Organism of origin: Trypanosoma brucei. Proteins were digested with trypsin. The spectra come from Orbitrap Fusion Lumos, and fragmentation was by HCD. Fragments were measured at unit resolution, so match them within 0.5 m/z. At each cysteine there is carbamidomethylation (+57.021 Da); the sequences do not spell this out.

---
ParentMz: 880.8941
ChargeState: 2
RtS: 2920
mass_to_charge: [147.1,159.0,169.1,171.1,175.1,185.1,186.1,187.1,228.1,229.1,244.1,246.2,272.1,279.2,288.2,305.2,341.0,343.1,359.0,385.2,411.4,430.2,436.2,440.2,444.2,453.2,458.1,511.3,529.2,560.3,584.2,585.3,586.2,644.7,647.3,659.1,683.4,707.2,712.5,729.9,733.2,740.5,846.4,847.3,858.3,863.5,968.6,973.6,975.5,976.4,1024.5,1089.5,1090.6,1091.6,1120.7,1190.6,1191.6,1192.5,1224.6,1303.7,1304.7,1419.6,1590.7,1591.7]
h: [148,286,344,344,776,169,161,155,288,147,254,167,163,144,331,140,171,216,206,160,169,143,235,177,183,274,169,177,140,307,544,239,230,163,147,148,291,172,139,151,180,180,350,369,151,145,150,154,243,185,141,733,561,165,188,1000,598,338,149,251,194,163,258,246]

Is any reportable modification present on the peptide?
No, none.

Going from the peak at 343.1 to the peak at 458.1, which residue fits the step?
The separation is 115.0, consistent with aspartate (D) at residue mass 115.0.

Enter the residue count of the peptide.
Length: 15 residues.

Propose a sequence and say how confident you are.
VAGDDLTNEYVMYDR
Chance of being right: 0.99

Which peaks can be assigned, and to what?
171.1 (b2); 175.1 (y1); 228.1 (b3); 272.1 (y2-18); 343.1 (b4); 430.2 (a5); 436.2 (y3-17); 440.2 (b5-18); 453.2 (y3); 458.1 (b5); 584.2 (y4); 585.3 (y4 M+1); 683.4 (y5); 846.4 (y6); 975.5 (y7); 976.4 (y7 M+1); 1089.5 (y8); 1090.6 (y8 M+1); 1190.6 (y9); 1191.6 (y9 M+1); 1303.7 (y10); 1304.7 (y10 M+1); 1590.7 (y13); 1591.7 (y13 M+1)

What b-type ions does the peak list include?
b2, b3, b4 and b5.